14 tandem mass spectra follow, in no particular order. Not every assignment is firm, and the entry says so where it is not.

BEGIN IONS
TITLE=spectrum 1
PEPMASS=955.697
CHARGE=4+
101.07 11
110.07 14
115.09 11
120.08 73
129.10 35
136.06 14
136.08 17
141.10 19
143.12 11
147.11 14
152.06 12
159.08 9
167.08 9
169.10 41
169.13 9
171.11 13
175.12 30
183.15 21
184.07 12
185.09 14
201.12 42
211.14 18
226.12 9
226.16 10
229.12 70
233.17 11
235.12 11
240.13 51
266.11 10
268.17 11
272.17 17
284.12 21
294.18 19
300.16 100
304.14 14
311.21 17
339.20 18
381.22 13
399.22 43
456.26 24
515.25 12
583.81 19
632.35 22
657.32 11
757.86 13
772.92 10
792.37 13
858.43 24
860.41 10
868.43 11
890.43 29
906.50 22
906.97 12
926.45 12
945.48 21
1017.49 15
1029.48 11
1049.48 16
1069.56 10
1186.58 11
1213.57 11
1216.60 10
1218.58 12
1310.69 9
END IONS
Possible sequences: unidentified
Precursor neutral mass: 3818.759 Da

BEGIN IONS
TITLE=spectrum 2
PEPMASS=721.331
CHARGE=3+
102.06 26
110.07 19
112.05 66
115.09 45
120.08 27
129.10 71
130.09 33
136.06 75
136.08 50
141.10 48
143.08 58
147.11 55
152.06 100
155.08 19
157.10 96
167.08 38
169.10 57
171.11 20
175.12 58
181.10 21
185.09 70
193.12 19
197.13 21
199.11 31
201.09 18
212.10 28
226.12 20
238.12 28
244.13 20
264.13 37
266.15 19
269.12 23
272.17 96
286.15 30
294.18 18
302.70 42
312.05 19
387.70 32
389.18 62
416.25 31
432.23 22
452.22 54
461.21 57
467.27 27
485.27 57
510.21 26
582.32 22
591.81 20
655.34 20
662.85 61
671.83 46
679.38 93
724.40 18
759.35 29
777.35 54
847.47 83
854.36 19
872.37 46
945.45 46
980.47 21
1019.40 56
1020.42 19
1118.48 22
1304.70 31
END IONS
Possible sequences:
- ERPS[Phospho]PPAGM[Oxidation]VVPAPPS[Phospho]PATK, probability 0.99
Chemical formula: C88H146N24O33P2S; Precursor neutral mass: 2160.971 Da; Residues the ladder does not order: E1-R2, P3-G8, P12-A13, P14-S16, P17-T19
Identified fragments:
- 147.11: y1
- 416.25: y4
- 777.35: y7
- 389.18: y7²⁺
- 945.45: y9
- 286.15: b2
- 872.37: b8
- 1019.40: b9
- 510.21: b9²⁺
- 1118.48: b10
- 129.10: y1-H2O
- 130.09: y1-NH3
- 485.27: y5-H3PO4
- 582.32: y6-H3PO4
- 679.38: y7-H3PO4
- 759.35: y7-H2O
- 847.47: y9-H3PO4
- 269.12: b2-NH3
- 452.22: b4-H3PO4
- 854.36: b8-H2O
- 387.70: b8-H3PO4²⁺
- 461.21: b9-H3PO4²⁺
- 102.06: a1
- 226.12: int PAG
- 266.15: int PPA
- 1020.42: b9 M+1

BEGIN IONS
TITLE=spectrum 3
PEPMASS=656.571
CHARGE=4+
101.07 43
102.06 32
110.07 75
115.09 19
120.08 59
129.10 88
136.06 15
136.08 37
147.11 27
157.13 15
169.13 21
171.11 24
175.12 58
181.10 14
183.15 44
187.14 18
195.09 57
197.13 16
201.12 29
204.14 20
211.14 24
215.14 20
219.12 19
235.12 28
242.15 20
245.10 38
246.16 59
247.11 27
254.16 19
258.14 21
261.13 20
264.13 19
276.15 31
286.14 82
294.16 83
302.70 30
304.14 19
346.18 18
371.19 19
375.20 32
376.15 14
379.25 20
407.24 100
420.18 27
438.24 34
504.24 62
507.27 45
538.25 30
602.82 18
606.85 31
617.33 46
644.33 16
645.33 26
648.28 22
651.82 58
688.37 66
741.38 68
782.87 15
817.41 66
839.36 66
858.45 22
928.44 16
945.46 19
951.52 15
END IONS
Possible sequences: unknown
Precursor neutral mass: 2622.255 Da

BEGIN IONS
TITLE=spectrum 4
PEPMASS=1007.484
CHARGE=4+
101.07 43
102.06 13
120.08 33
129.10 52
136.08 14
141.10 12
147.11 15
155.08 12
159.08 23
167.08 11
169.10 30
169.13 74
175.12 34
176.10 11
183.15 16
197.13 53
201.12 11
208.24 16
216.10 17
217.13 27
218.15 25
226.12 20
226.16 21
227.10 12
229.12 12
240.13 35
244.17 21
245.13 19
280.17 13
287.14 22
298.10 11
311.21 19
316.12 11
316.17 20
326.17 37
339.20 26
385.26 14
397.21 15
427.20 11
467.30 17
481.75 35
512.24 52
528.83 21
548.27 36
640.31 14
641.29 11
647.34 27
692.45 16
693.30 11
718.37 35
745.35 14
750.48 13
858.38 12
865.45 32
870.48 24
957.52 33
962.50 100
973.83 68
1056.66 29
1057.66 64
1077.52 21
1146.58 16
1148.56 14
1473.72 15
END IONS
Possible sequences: unknown
Precursor neutral mass: 4025.907 Da

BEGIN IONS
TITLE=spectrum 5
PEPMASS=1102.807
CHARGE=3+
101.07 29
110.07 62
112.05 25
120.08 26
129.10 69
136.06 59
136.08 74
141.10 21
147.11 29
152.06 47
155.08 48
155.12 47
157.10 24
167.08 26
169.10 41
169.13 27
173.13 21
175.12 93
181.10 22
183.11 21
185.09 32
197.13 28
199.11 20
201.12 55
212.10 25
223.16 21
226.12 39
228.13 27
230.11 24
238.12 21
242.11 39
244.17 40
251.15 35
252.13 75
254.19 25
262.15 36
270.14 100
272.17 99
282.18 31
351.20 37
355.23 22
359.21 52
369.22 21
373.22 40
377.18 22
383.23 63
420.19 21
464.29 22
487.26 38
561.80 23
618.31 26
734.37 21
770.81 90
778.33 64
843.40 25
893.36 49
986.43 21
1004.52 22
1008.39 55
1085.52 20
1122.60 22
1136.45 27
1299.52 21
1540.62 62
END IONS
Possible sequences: no reliable match
Precursor neutral mass: 3305.399 Da

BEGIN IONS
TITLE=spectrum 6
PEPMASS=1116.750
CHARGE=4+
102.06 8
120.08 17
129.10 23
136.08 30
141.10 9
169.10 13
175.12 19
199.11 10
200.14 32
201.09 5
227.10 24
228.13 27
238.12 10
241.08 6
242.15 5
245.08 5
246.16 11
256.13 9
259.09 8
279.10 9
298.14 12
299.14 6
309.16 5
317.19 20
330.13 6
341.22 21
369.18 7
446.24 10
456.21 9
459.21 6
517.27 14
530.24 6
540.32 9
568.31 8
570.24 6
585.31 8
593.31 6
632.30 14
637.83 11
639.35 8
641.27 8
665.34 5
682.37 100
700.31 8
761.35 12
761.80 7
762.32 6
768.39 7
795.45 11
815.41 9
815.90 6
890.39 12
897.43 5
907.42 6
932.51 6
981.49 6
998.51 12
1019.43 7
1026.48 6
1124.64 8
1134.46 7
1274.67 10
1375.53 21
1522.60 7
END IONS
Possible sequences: not identified
Precursor neutral mass: 4462.971 Da

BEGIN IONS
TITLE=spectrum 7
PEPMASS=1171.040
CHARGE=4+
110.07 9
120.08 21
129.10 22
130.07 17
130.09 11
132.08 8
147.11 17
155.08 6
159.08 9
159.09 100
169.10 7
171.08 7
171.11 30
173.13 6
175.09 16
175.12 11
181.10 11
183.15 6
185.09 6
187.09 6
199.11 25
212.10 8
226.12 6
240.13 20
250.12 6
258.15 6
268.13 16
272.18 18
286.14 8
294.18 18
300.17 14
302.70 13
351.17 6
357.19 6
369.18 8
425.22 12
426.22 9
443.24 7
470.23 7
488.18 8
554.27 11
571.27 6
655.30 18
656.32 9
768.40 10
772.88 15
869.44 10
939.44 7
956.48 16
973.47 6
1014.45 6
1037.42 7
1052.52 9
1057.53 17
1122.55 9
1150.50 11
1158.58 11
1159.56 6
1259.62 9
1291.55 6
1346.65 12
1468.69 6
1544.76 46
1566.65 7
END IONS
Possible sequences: no confident match
Precursor neutral mass: 4680.131 Da

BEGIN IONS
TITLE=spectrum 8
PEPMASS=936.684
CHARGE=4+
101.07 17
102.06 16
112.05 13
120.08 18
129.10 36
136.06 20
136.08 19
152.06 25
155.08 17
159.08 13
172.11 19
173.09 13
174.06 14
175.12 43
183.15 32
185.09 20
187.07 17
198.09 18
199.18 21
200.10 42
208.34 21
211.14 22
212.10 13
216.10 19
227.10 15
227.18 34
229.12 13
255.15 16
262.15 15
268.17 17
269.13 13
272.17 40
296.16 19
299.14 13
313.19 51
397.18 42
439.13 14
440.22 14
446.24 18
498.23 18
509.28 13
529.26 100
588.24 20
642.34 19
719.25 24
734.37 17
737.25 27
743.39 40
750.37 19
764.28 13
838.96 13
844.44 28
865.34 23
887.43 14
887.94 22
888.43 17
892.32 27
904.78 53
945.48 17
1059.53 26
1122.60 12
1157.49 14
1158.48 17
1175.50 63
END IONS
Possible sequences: no confident match
Precursor neutral mass: 3742.707 Da

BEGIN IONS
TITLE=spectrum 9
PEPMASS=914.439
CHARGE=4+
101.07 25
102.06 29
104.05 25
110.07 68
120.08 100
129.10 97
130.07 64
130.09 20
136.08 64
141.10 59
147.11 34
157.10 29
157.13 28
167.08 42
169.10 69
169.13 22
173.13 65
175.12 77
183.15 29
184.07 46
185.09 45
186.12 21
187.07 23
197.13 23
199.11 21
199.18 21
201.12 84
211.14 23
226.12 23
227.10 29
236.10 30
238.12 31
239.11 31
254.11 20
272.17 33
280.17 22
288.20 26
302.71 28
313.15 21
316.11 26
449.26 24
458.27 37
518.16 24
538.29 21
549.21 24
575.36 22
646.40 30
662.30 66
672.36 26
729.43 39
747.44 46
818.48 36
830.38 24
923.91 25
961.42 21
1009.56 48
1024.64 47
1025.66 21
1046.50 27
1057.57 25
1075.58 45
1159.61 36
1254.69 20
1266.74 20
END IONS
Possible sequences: unassigned
Precursor neutral mass: 3653.727 Da

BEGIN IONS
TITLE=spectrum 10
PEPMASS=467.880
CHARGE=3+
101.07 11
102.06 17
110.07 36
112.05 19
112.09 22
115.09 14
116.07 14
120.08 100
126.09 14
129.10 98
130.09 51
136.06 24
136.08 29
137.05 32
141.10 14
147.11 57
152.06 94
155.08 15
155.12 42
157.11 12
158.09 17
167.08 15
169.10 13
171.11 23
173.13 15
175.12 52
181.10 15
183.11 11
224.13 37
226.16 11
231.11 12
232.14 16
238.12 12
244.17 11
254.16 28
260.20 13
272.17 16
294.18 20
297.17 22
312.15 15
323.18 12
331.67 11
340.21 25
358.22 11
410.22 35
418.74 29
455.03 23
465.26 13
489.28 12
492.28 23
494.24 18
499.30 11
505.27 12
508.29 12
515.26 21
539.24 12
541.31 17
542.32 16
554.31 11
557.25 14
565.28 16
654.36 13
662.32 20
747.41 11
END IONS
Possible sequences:
- RPS[Phospho]SM[Oxidation]PGTPTFK, probability 0.60
- RPSS[Phospho]M[Oxidation]PGTPTFK, probability 0.35
Precursor neutral mass: 1400.618 Da
Identified fragments (first sequence):
- 147.11: y1
- 294.18: y2
- 492.28: y4
- 297.17: y5²⁺
- 747.41: y7
- 254.16: b2
- 129.10: y1-H2O
- 130.09: y1-NH3
- 323.18: b3-H3PO4
- 410.22: b4-H3PO4
- 557.25: b5-H3PO4
- 112.09: imm R-NH3
- 120.08: imm F

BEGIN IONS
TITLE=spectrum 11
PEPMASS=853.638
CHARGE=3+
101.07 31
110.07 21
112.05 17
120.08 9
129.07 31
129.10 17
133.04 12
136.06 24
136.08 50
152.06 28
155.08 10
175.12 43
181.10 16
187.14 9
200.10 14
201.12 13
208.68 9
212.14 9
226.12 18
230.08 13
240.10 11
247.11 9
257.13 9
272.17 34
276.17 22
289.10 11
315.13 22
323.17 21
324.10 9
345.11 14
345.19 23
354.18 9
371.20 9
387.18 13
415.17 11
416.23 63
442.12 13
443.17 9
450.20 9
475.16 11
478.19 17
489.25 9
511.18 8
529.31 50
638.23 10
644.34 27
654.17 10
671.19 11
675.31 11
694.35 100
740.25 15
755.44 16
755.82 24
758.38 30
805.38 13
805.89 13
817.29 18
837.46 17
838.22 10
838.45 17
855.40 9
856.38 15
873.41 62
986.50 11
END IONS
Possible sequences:
- GAADYC[Carbamidomethyl]PS[Phospho]DNDNDIDNDLAS[Phospho]TR, probability 0.95
Chemical formula: C94H145N29O49P2S; Precursor neutral mass: 2557.892 Da; Residues the ladder does not order: G1-A2, P7-A19
Identified fragments:
- 175.12: y1
- 276.17: y2
- 443.17: y3
- 129.07: b2
- 200.10: b3
- 315.13: b4
- 478.19: b5
- 638.23: b6
- 345.19: y3-H3PO4
- 416.23: y4-H3PO4
- 529.31: y5-H3PO4
- 644.34: y6-H3PO4
- 758.38: y7-H3PO4
- 873.41: y8-H3PO4
- 986.50: y9-H3PO4
- 101.07: a2
- 450.20: a5
- 230.08: int DN
- 324.10: int YC[Carbamidomethyl]
- 345.11: int DND
- 133.04: imm C(cam)
- 136.08: imm Y

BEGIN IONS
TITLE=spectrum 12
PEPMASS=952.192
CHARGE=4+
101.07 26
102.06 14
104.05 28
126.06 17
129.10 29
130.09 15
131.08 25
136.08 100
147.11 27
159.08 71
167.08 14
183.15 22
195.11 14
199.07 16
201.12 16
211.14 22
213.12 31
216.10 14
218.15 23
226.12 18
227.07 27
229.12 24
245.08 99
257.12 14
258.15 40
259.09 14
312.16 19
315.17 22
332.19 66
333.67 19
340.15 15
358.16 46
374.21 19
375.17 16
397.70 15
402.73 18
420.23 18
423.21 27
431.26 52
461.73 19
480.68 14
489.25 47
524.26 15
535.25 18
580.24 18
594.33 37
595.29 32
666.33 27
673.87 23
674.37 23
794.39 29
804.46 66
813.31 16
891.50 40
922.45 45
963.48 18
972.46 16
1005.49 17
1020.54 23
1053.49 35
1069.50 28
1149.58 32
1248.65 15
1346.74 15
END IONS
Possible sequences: unassigned
Precursor neutral mass: 3804.739 Da

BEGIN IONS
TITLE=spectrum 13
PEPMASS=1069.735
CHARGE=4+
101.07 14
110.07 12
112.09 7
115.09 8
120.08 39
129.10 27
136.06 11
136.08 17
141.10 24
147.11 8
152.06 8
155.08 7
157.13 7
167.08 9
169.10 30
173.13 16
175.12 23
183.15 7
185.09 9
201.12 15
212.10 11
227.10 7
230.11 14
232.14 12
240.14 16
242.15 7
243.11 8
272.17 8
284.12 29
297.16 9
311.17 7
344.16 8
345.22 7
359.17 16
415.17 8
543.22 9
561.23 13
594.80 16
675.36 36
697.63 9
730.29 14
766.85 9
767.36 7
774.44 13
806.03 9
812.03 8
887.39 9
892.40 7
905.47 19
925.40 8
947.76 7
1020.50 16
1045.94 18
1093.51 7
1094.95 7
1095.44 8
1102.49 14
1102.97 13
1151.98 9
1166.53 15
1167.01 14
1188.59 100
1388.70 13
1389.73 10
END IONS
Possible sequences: unknown
Precursor neutral mass: 4274.911 Da

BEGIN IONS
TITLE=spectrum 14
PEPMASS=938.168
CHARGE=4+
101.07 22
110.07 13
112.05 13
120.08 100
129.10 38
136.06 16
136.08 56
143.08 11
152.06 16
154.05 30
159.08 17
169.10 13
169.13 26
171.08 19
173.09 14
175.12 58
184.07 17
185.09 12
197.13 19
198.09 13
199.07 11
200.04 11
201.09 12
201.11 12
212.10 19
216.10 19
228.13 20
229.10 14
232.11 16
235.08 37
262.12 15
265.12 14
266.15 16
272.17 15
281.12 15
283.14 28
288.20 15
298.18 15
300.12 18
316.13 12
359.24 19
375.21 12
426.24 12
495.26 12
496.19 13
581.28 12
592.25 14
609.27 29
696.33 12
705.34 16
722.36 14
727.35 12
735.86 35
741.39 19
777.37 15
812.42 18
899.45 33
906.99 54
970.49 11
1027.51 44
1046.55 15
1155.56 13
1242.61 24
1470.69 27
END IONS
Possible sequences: none found
Precursor neutral mass: 3748.643 Da

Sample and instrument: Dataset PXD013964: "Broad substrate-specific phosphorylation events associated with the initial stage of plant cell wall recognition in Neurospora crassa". This one is from Neurospora crassa. The measurements were made on Q Exactive.